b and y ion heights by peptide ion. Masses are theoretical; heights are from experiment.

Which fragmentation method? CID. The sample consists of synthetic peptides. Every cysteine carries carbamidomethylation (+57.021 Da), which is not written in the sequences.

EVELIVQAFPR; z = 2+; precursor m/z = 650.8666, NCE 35
229.118 <2> b(2)+
272.172 <63> y(2)+
358.161 <9> b(3)+
359.206 <1> y(6)++
419.240 <100> y(3)+
471.245 <16> b(4)+
472.290 <6> y(8)++
490.277 <36> y(4)+
536.811 <13> y(9)++
584.329 <41> b(5)+
586.345 <4> y(10)++
618.336 <58> y(5)+
683.397 <27> b(6)+
717.404 <91> y(6)+
811.456 <17> b(7)+
830.488 <35> y(7)+
882.493 <81> b(8)+
943.572 <15> y(8)+
1029.562 <78> b(9)+
1072.615 <9> y(9)+
1126.614 <5> b(10)+
1171.683 <3> y(10)+

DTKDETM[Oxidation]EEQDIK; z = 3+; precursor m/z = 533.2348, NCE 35
217.082 <14> b(2)+
252.145 <1> y(4)++
260.197 <26> y(2)+
316.666 <2> y(5)++
345.177 <5> b(3)+
345.651 <6> b(6)++
375.224 <9> y(3)+
381.187 <6> y(6)++
419.168 <48> b(7)++
454.705 <32> y(7)++
460.204 <3> b(4)+
483.690 <29> b(8)++
503.282 <28> y(4)+
505.229 <54> y(8)++
548.211 <17> b(9)++
589.246 <11> b(5)+
612.240 <10> b(10)++
627.264 <2> y(10)++
632.325 <26> y(5)+
669.754 <41> b(11)++
690.294 <21> b(6)+
691.311 <100> y(11)++
726.296 <34> b(12)++
741.835 <2> y(12)++
761.368 <67> y(6)+
837.329 <13> b(7)+
908.403 <3> y(7)+
966.372 <5> b(8)+

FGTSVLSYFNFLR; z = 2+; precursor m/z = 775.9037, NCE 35
288.203 <10> y(2)+
306.145 <3> b(3)+
393.177 <2> b(4)+
430.227 <5> y(6)++
435.271 <29> y(3)+
473.743 <3> y(7)++
492.245 <11> b(5)+
530.285 <3> y(8)++
549.314 <22> y(4)+
605.329 <19> b(6)+
673.859 <8> y(11)++
692.361 <8> b(7)+
696.383 <44> y(5)+
702.370 <5> y(12)++
855.425 <7> b(8)+
859.446 <34> y(6)+
946.478 <92> y(7)+
1002.493 <4> b(9)+
1059.562 <100> y(8)+
1116.536 <9> b(10)+
1158.631 <14> y(9)+
1245.663 <8> y(10)+
1263.604 <3> b(11)+
1346.710 <1> y(11)+
1376.688 <3> b(12)+
1403.732 <5> y(12)+

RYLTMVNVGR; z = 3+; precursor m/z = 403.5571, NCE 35
175.119 <15> y(1)+
223.130 <13> y(4)++
232.140 <28> y(2)+
267.655 <5> b(4)++
272.664 <33> y(5)++
331.209 <26> y(3)+
333.176 <10> b(5)++
338.184 <15> y(6)++
382.710 <59> b(6)++
388.708 <18> y(7)++
433.256 <8> b(3)+
439.731 <23> b(7)++
445.252 <100> y(4)+
489.265 <46> b(8)++
517.776 <3> b(9)++
534.303 <21> b(4)+
544.320 <23> y(5)+
665.344 <67> b(5)+
675.361 <3> y(6)+
764.412 <8> b(6)+
878.455 <5> b(7)+

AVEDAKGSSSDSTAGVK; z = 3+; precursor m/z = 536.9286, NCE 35
171.113 <5> b(2)+
300.155 <1> b(3)+
562.320 <3> y(6)+
597.802 <3> y(13)++
655.315 <7> y(14)++
677.346 <2> y(7)+
719.836 <100> y(15)++

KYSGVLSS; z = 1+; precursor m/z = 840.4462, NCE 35
292.166 <6> b(2)+
306.166 <2> y(3)+
379.198 <19> b(3)+
405.234 <3> y(4)+
436.219 <5> b(4)+
462.256 <3> y(5)+
535.287 <50> b(5)+
549.288 <11> y(6)+
648.372 <100> b(6)+
712.351 <20> y(7)+
735.404 <68> b(7)+

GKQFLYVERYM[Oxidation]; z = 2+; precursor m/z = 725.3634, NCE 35
314.182 <7> b(3)+
329.117 <8> y(2)+
461.251 <9> b(4)+
485.218 <18> y(3)+
495.242 <1> y(7)++
561.309 <5> b(9)++
568.776 <3> y(8)++
574.335 <35> b(5)+
614.260 <38> y(4)+
632.805 <19> y(9)++
642.840 <22> b(10)++
696.853 <10> y(10)++
713.329 <40> y(5)+
737.398 <14> b(6)+
836.466 <20> b(7)+
876.392 <100> y(6)+
965.509 <12> b(8)+
989.476 <36> y(7)+
1121.610 <19> b(9)+
1136.544 <42> y(8)+
1264.603 <20> y(9)+
1284.674 <5> b(10)+

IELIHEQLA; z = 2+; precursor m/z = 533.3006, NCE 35
203.139 <7> y(2)+
243.134 <16> b(2)+
356.218 <6> b(3)+
412.237 <2> y(7)++
432.235 <34> b(7)++
460.240 <2> y(4)+
469.302 <3> b(4)+
476.759 <2> y(8)++
488.777 <100> b(8)++
597.299 <9> y(5)+
606.361 <5> b(5)+
710.383 <8> y(6)+
735.404 <4> b(6)+
823.467 <35> y(7)+
863.462 <56> b(7)+
952.510 <3> y(8)+
976.546 <3> b(8)+

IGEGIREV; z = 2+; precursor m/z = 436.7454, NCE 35
171.113 <42> b(2)+
247.129 <4> y(2)+
300.155 <29> b(3)+
313.685 <2> b(6)++
351.693 <13> y(6)++
357.177 <16> b(4)+
378.206 <37> b(7)++
380.203 <19> y(7)++
403.230 <55> y(3)+
470.261 <13> b(5)+
516.314 <19> y(4)+
573.336 <100> y(5)+
626.362 <12> b(6)+
702.378 <68> y(6)+
755.405 <21> b(7)+
759.400 <95> y(7)+

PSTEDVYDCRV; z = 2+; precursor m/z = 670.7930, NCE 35
274.187 <3> y(2)+
286.140 <3> b(3)+
356.658 <2> y(5)++
415.182 <12> b(4)+
434.218 <100> y(3)+
528.227 <2> y(8)++
530.209 <39> b(5)+
549.245 <38> y(4)+
578.751 <4> y(9)++
612.253 <35> b(10)++
622.267 <12> y(10)++
629.278 <18> b(6)+
712.308 <83> y(5)+
792.341 <11> b(7)+
811.377 <52> y(6)+
907.368 <61> b(8)+
926.404 <43> y(7)+
1055.446 <15> y(8)+
1067.399 <2> b(9)+
1156.494 <34> y(9)+
1243.526 <15> y(10)+

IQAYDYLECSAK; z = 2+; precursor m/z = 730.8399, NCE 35
242.150 <19> b(2)+
305.182 <2> y(3)+
313.187 <15> b(3)+
465.213 <12> y(4)+
476.250 <4> b(4)+
574.750 <2> y(9)++
591.277 <7> b(5)+
594.255 <17> y(5)+
610.269 <1> y(10)++
674.298 <11> y(11)++
707.339 <16> y(6)+
754.341 <4> b(6)+
867.425 <6> b(7)+
870.403 <20> y(7)+
985.430 <32> y(8)+
996.467 <5> b(8)+
1148.493 <34> y(9)+
1156.498 <2> b(9)+
1219.530 <100> y(10)+
1314.567 <2> b(11)+

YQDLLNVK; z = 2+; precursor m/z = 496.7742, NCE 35
147.113 <2> y(1)+
246.181 <2> y(2)+
292.129 <33> b(2)+
293.700 <2> y(5)++
360.224 <8> y(3)+
407.156 <13> b(3)+
415.243 <5> y(7)++
473.308 <13> y(4)+
520.240 <3> b(4)+
586.392 <11> y(5)+
633.324 <2> b(5)+
701.419 <100> y(6)+
747.367 <2> b(6)+
829.478 <6> y(7)+
846.436 <3> b(7)+

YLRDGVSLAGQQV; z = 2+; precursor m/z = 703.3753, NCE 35
246.145 <14> y(2)+
277.155 <2> b(2)+
374.203 <4> y(3)+
396.206 <3> b(7)++
431.225 <15> y(4)+
433.256 <14> b(3)+
488.267 <4> b(9)++
502.262 <30> y(5)+
548.283 <14> b(4)+
565.302 <9> y(11)++
580.807 <17> b(11)++
605.304 <12> b(5)+
615.346 <14> y(6)+
621.844 <6> y(12)++
644.836 <63> b(12)++
791.405 <20> b(7)+
801.446 <2> y(8)+
858.468 <7> y(9)+
904.489 <73> b(8)+
973.495 <10> y(10)+
975.526 <100> b(9)+
1032.547 <16> b(10)+
1129.596 <11> y(11)+
1160.606 <53> b(11)+

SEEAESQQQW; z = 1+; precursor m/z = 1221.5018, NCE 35
417.162 <3> b(4)+
461.214 <7> y(3)+
546.204 <7> b(5)+
589.273 <3> y(4)+
633.236 <5> b(6)+
676.305 <18> y(5)+
761.295 <21> b(7)+
805.348 <5> y(6)+
876.385 <11> y(7)+
889.353 <51> b(8)+
1005.427 <10> y(8)+
1017.412 <100> b(9)+